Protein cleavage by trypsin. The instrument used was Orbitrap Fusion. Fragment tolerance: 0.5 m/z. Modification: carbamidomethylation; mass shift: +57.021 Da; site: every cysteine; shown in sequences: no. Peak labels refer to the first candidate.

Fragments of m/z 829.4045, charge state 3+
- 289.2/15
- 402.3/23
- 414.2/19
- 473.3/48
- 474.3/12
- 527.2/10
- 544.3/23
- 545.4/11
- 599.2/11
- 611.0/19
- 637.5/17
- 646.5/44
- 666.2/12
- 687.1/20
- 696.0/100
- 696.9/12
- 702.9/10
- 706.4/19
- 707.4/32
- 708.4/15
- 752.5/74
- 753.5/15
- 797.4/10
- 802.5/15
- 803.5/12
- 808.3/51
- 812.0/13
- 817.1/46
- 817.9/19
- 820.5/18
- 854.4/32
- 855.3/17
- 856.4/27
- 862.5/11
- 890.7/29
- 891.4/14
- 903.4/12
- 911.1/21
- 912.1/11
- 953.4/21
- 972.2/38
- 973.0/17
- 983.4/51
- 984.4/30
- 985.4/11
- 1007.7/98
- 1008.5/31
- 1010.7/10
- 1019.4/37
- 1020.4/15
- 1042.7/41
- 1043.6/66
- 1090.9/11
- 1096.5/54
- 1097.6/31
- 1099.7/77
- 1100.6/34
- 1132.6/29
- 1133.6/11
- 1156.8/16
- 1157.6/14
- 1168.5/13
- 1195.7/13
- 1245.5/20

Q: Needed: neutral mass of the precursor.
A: The m/z less the proton mass (1.00728), all multiplied by 3, is 2485.192 Da.

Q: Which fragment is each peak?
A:
ion	m/z
y2 +NR	289.2
y3 +I	402.3
y4 +A	473.3
y5 +A	544.3
y6 +Y	707.4
y7 +M(+15.99)	854.4
y8 +E	983.4
y9 +L	1096.5
y10 +V	1195.7
y16^2	862.5
y17^2 +P	911.1
y19^2 +AK	1010.7
b12^2	611.0
b13^2 +A	646.5
b14^2 +V	696.0
b15^2 +L	752.5
b16^2 +E	817.1
b17^2 +M(+15.99)	890.7
b18^2 +Y	972.2
b19^2 +A	1007.7
b21^2 +AI	1099.7
b22^2 +N	1156.8
b13-H2O^2	637.5
b14-H2O^2	687.1
y5 13C	545.4
y6 13C	708.4
y7 13C	855.3
y8 13C	984.4
y9 13C	1097.6

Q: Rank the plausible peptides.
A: (+42.01)-ATDHAKPPSASDAVLEM(+15.99)YAAINR
Confidence: probable

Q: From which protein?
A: SnoaL-like domain-containing protein (KP509_03G079900, A0A8T2V1F9), residues 2 to 24.